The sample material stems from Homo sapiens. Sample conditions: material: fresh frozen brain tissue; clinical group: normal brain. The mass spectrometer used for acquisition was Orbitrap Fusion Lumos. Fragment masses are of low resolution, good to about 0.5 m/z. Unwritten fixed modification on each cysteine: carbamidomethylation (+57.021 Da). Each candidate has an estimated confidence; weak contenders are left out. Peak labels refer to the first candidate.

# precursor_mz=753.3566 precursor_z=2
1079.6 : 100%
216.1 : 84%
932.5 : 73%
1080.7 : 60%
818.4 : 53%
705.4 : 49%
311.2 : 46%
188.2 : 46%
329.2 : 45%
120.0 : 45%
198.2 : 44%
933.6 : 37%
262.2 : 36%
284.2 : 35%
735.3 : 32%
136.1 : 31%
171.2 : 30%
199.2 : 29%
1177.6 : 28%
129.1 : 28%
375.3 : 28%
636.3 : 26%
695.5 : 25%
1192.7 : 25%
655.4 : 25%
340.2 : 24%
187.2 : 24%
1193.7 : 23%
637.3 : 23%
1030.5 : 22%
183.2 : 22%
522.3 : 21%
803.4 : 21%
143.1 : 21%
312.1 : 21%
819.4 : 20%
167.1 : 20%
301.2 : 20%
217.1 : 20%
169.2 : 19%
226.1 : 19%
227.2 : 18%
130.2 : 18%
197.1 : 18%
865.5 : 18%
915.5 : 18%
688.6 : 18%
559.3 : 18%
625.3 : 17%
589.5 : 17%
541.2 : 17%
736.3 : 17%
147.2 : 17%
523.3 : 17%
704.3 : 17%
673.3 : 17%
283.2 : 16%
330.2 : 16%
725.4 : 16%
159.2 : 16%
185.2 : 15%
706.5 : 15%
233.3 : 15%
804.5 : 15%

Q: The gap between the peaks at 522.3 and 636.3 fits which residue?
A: The gap equals 114.0 and corresponds to asparagine (N), which has a residue mass of 114.0.

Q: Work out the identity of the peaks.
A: y1 = 147.2 | y2 = 262.2 | y3 = 375.3 | y4 = 522.3 | y5 = 636.3 | y6 = 803.4 | y8 = 1030.5 | y9 = 1177.6 | y9 2+ = 589.5 | b2 = 216.1 | b3 = 329.2 | y1-H2O = 129.1 | y6-H3PO4 = 705.4 | y7-H3PO4 = 818.4 | y8-H3PO4 = 932.5 | y9-H3PO4 = 1079.6 | y10-H3PO4 = 1192.7 | b2-H2O = 198.2 | b3-H2O = 311.2 | a2 = 188.2 | a3 = 301.2 | p-H3PO4 2+ = 704.3 | immonium F = 120.0 | y6-H3PO4 isotope = 706.5 | y7-H3PO4 isotope = 819.4 | y8-H3PO4 isotope = 933.6 | y9-H3PO4 isotope = 1080.7 | y10-H3PO4 isotope = 1193.7

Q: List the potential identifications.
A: NTLFNLS[+79.9663]NFLDK (confident)

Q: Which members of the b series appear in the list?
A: b2 and b3.